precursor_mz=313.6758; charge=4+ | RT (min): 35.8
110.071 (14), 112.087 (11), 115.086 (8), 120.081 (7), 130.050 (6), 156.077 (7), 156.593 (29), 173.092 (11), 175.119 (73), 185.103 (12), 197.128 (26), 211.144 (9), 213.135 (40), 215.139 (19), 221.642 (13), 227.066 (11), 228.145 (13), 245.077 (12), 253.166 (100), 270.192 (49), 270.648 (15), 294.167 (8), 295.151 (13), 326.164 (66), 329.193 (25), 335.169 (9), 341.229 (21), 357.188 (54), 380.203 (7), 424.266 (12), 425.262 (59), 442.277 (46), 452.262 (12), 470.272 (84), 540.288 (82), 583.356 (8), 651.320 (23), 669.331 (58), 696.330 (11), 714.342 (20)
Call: LRAEIEN(deam)LHR
Reliability: 0.99
PTMs: deamidation on N7; Monoisotopic mass: 1250.6731 Da; Mass error: +0.8 ppm; Matched intensity: 83%; Backbone bonds with an ion: 9 of 9; Precursor neutral mass: 1250.674 Da; Order not fixed by the main ion series: none
Labelled peaks: 110.07 is immonium H, 112.09 is immonium R-NH3, 156.59 is y2++, 175.12 is y1, 213.14 is y3++, 227.07 is internal EN(deam)-H2O, 228.15 is internal RA, 245.08 is internal EN(deam), 253.17 is b2-NH3, 270.19 is b2, 270.65 is y4++, 294.17 is y2-H2O, 295.15 is y2-NH3, 326.16 is y5-H2O++, 335.17 is y5++, 341.23 is b3, 357.19 is internal RAE, 380.20 is y9+++, 425.26 is y3, 442.28 is a4, 452.26 is b4-H2O, 470.27 is b4, 540.29 is y4, 583.36 is b5, 651.32 is y5-H2O, 669.33 is y5

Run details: In terms of species, the sample is from Homo sapiens. Sample details: clinical group: histologically normal; time: adult; material: spinal cord; extract: basic reversed-phase peptide fractionation; method: basic reversed-phase fractionation, LTQ Orbitrap Elite; fraction: 03. The proteins were cleaved with trypsin. Acquired with HCD fragmentation.